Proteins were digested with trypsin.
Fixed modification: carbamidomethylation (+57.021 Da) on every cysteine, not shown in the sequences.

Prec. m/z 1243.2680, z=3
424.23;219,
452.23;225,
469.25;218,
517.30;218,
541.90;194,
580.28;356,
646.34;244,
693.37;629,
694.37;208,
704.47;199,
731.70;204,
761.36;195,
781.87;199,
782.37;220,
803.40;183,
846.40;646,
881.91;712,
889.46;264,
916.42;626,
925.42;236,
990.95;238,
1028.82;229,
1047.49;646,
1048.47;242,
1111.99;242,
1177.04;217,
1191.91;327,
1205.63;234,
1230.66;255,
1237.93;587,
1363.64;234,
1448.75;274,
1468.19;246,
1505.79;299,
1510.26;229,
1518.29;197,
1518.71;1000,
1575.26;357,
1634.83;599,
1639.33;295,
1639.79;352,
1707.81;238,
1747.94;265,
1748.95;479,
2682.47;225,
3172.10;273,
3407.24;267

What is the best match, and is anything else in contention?
GVSAHQITTGEACHLEASMIEGAFDLLKDEGALEK (99%)

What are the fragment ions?
mz,ion
424.23,a5
452.23,b5
517.30,y5
580.28,b6
646.34,y6
693.37,b7
761.36,y7
781.87,b15^2
782.37,b15^2 isotope
846.40,b16^2
881.91,b17^2
889.46,y8
916.42,b18-H2O^2
925.42,b18^2
990.95,b19^2
1047.49,b20^2
1111.99,b21^2
1230.66,y11
1363.64,b26^2
1448.75,y13
1505.79,y14
1634.83,y15
1747.94,y16
1748.95,y16 isotope

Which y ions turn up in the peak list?
y5, y6, y7, y8, y11, y13, y14, y15 and y16.

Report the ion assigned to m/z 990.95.
m/z 990.95 is due to b19^2, that is, the first 19 residues (GVSAHQITTGEACHLEASM), charge 2+.